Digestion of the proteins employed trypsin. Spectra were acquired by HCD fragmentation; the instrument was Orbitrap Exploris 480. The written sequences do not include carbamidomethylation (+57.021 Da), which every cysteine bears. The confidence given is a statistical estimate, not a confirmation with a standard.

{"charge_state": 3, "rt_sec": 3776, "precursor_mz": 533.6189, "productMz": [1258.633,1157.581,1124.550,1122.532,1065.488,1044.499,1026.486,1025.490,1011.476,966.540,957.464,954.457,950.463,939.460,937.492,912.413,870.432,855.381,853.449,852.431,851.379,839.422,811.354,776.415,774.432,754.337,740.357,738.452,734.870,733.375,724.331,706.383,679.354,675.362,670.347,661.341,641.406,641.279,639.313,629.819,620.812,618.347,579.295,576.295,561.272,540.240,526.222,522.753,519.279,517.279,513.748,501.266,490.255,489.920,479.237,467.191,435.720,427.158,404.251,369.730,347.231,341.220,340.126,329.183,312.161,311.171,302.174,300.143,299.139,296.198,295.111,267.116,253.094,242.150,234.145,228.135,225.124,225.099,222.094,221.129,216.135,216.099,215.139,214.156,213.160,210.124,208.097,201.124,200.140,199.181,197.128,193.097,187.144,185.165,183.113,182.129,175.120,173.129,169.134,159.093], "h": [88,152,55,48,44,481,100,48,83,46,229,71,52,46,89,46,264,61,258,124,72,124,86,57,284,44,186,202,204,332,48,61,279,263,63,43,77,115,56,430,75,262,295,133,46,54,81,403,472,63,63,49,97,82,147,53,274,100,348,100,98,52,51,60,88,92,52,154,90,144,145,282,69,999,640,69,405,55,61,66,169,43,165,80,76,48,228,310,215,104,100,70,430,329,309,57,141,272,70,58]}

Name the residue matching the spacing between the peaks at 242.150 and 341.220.
Measured gap 99.070 versus residue mass 99.068: a match to valine (V).

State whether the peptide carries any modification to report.
The answer is yes: deamidation on N11.

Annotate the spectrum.
  173.129 internal VT-CO
  183.113 internal VT-H2O
  187.144 internal TL-CO
  197.128 internal TL-H2O
  200.140 internal QV-CO
  201.124 internal VT
  214.156 a2
  215.139 internal TL
  216.135 y2-H2O
  225.099 internal SH
  225.124 b2-NH3
  228.135 internal QV
  234.145 y2
  242.150 b2
  253.094 internal HD
  302.174 internal TLS
  311.171 internal QVT-H2O
  329.183 internal QVT
  340.126 internal SHD
  341.220 b3
  347.231 y3
  404.251 y4
  427.158 internal SSHD
  435.720 y8++
  467.191 internal HDVN(deam)
  479.237 y9++
  501.266 y5-H2O
  513.748 y10-H2O++
  519.279 y5
  522.753 y10++
  579.295 y11++
  618.347 y6
  620.812 y12-H2O++
  629.819 y12++
  670.347 y13-H2O++
  679.354 y13++
  733.375 y7
  734.870 y14-NH3++
  852.431 y8-H2O
  870.432 y8
  939.460 y9-H2O
  957.464 y9
  1026.486 y10-H2O
  1044.499 y10
  1157.581 y11
  1258.633 y12

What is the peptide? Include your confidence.
  LQVTLSSHDVN(deam)GLSK	very strong, 99%

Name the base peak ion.
That peak, m/z 242.150, is b2: the first 2 residues (LQ), charge 1+.